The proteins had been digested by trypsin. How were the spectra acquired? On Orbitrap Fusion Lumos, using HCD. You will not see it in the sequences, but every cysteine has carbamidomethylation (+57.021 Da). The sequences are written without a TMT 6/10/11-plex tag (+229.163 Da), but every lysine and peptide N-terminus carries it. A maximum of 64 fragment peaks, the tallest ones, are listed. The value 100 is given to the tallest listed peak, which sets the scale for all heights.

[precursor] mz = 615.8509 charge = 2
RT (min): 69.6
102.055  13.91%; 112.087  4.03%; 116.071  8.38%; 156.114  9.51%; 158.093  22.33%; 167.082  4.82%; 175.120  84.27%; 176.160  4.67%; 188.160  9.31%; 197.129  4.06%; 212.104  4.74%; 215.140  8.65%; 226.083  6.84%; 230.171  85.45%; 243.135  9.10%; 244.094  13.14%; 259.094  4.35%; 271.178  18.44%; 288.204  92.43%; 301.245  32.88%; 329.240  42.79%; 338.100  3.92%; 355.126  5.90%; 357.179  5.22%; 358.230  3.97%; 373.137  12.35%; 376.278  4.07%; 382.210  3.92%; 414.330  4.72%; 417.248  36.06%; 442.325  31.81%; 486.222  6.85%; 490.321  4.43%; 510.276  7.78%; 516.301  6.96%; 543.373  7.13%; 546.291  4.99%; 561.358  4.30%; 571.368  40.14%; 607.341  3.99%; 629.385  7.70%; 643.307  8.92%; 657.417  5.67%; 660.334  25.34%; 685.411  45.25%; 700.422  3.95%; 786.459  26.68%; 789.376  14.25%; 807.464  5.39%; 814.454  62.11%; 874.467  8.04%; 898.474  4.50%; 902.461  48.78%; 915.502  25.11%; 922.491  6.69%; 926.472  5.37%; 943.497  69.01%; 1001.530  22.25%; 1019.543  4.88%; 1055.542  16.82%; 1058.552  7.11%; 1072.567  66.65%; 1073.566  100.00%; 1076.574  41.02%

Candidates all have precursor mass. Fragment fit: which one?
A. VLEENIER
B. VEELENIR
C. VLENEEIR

C: VLENEEIR.

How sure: 0.99
What each peak is:
175.120	y1
288.204	y2
417.248	y3
546.291	y4
660.334	y5
789.376	y6
902.461	y7
329.240	b1
442.325	b2
571.368	b3
685.411	b4
814.454	b5
943.497	b6
158.093	y1-NH3
271.178	y2-NH3
643.307	y5-NH3
926.472	b6-NH3
301.245	a1
414.330	a2
543.373	a3
657.417	a4
786.459	a5
915.502	a6
607.341	parent-NH3++
215.140	int(LE-CO)
226.083	int(EN-H2O)
243.135	int(LE)
244.094	int(EN)
259.094	int(EE)
355.126	int(ENE-H2O)
357.179	int(LEN)
373.137	int(ENE)
486.222	int(LENE)
102.055	imm E
112.087	imm R-NH3
230.171	cleaved tag
Likely interfering peptide: QSALADIER, 2+, precursor 616.35. Ions: b3 516.301, b4 629.385, b5 700.422, y8 874.467